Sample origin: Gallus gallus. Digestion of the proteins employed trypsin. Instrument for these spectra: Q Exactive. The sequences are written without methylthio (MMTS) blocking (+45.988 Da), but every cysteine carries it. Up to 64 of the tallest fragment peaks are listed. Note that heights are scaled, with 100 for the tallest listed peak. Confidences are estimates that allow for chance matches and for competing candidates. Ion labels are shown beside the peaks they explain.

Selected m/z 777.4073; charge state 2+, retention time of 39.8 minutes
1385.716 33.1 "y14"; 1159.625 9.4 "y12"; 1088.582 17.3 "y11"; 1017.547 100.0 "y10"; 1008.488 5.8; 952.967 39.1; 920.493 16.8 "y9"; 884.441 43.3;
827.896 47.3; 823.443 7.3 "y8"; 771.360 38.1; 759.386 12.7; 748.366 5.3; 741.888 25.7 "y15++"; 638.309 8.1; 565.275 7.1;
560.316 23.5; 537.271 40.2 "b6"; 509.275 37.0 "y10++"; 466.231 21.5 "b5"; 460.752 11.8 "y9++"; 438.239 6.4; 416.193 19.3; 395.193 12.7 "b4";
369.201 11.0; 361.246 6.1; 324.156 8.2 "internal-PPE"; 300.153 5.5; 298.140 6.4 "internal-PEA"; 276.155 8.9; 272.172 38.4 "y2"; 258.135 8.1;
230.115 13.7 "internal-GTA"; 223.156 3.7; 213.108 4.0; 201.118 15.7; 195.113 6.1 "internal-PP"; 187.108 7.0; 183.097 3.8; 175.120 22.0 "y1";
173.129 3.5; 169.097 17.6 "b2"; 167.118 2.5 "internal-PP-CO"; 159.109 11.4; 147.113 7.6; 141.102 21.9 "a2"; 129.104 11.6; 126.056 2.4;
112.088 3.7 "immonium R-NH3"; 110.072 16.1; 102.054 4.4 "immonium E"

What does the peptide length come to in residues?
16 residues in total.

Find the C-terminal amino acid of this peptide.
R, that is, arginine.

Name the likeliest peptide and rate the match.
APPEAAPPPGTAQPPR
Match confidence: 0.99